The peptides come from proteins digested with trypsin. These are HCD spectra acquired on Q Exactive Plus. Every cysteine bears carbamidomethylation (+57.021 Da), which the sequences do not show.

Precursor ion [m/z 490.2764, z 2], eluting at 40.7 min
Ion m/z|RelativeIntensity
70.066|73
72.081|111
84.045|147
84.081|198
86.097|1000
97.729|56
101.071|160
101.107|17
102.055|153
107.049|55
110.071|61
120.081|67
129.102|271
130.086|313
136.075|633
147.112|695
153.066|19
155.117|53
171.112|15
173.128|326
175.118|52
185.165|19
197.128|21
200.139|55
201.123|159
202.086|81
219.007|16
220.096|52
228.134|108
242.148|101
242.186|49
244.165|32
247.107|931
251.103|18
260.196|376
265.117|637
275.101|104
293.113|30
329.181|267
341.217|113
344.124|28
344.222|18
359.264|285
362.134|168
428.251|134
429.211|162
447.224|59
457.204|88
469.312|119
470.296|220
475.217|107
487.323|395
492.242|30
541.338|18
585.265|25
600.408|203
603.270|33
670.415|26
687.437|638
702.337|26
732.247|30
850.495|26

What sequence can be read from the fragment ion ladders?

For precursor m/z 490.2764 and charge 2+: neutral mass 978.538 Da.

y ladder, read from the C-terminal end, beginning with water plus a proton (19.018):
y1 147.112: +128.094 = K
y2 260.196: +113.084 = L/I
y3 359.264: +99.068 = V
y4 487.323: +128.059 = Q
y5 600.408: +113.085 = L/I
y6 687.437: +87.029 = S
y7 850.495: +163.058 = Y
Going from the last y ion to the whole peptide (MH+): 129.05 = E

Match: EYSLQVLK, calculated mass 978.539 Da. Caveat: nothing in these steps tells L from I.

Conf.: 0.99
Explained peaks: y1 at 147.11, y2 at 260.20, y3 at 359.26, y4 at 487.32, y4++ at 244.17, y5 at 600.41, y6 at 687.44, y6++ at 344.22, y7 at 850.50, b2 at 293.11, y1-H2O at 129.10, y1-NH3 at 130.09, y2-H2O at 242.19, y4-H2O at 469.31, y4-NH3 at 470.30, y6-NH3 at 670.42, b2-H2O at 275.10, b3-H2O at 362.13, b4-H2O at 475.22, b5-H2O at 603.27, a1 at 102.06, a2 at 265.12, int(SL-CO) at 173.13, int(QV-CO) at 200.14, int(SL) at 201.12, int(QV) at 228.13, int(LQ) at 242.15, int(YS) at 251.10, int(SLQ) at 329.18, int(LQV) at 341.22, int(SLQV) at 428.25, int(YSLQ) at 492.24, V immonium at 72.08, E-H2O immonium at 84.05, K-NH3 immonium at 84.08, L/I immonium at 86.10, Q immonium at 101.07, K immonium at 101.11, Y immonium at 136.08